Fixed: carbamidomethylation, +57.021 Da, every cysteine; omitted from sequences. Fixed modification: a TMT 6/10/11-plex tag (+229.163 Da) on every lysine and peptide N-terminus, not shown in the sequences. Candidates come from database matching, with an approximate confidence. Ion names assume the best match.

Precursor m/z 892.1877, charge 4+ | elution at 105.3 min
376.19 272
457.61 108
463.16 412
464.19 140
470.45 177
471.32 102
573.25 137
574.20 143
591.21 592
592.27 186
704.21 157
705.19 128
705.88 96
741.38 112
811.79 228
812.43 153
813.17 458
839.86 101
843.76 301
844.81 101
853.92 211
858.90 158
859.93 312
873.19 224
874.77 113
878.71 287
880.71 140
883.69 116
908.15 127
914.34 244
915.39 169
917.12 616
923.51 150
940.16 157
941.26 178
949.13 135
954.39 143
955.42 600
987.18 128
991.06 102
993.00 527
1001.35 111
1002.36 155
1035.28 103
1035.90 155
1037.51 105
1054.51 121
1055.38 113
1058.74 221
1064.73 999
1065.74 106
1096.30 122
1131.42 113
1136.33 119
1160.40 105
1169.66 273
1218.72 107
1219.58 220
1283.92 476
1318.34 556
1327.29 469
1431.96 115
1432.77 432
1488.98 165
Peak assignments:
y1 +K 376.19
y2 +S 463.16
y3 +Q 591.21
y4 +L 704.21
y6 +PL 914.34
y7 +S 1001.35
b7 1037.51
b16(2+) 1054.51
b19(2+) +TQV 1218.72
b23(2+) 1431.96
y3-H2O 573.25
y3-NH3 574.20
y17-H3PO4(2+) 1064.73
b15-H3PO4(2+) 941.26
b19-H3PO4(2+) 1169.66
y14(2+) or b14(2+) 917.12
y2 iso1 464.19
y3 iso1 592.27
y6 iso1 915.39
Peptide candidates:
- GHTQTWPDTSS(+79.97)PEVM(+15.99)QTQVESPLLQSK, 70%
- GHTQTWPDTS(+79.97)SPEVM(+15.99)QTQVESPLLQSK, 15%
- GHTQTWPDT(+79.97)SSPEVM(+15.99)QTQVESPLLQSK, 5%
The doubt is over which residue is modified.
Source protein: Serine/arginine repetitive matrix protein 2 (Srrm2, Q8BTI8); Location: 1028-1054

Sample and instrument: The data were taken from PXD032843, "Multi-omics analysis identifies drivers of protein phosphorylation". The sample originates from Mus musculus. Conditions of this sample: strain: Collaborative Cross strains (mixed in multiplex); material: liver; treatment: fasted 6 hours; extract: Fe-NTA phosphopeptide enrichment; multiplexed samples: male and female mice of 58 Collaborative Cross strains plus pooled reference. Digestion enzyme: trypsin. Acquired with CID fragmentation. MS2 resolution: low (0.5 m/z tolerance).